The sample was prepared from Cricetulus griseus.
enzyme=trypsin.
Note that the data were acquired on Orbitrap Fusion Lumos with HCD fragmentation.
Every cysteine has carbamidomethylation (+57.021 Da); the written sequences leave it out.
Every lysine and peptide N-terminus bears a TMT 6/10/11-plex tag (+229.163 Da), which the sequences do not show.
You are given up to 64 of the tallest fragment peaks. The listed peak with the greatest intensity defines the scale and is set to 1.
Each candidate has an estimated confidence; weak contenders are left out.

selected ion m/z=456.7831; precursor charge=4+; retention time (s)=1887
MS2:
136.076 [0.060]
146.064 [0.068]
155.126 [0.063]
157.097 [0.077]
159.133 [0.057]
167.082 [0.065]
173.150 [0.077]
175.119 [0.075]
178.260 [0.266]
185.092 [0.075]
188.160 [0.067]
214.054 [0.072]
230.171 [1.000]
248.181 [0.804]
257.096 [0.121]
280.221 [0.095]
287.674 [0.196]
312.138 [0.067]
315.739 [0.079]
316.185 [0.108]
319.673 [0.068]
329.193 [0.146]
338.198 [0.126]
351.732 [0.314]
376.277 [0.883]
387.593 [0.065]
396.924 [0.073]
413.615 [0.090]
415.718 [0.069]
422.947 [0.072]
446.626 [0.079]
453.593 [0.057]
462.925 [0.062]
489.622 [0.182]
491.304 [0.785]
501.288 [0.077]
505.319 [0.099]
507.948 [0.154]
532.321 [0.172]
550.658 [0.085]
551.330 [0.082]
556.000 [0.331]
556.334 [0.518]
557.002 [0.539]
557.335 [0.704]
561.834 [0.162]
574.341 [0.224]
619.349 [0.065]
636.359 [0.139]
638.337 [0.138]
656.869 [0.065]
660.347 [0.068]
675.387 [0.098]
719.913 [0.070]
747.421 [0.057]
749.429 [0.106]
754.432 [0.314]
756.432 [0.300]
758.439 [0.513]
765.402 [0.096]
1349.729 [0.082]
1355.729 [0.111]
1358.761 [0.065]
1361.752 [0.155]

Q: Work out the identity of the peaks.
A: 376.277 y1, 505.319 y2, 636.359 y3, 765.402 y4, 561.834 y5^2+, 619.349 y6^2+, 351.732 b2^2+, 396.924 b4^3+, 230.171 intact tag

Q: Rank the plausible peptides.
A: KDKEMEK (99%)

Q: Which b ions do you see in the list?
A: b2 and b4.

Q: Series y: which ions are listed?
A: y1, y2, y3, y4, y5 and y6.

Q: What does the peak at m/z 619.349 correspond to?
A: m/z 619.349 represents y6^2+, namely the last 6 residues (DKEMEK), charge 2+.

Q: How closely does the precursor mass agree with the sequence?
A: The error is +1.9 ppm, given a calculated m/z of 456.7822.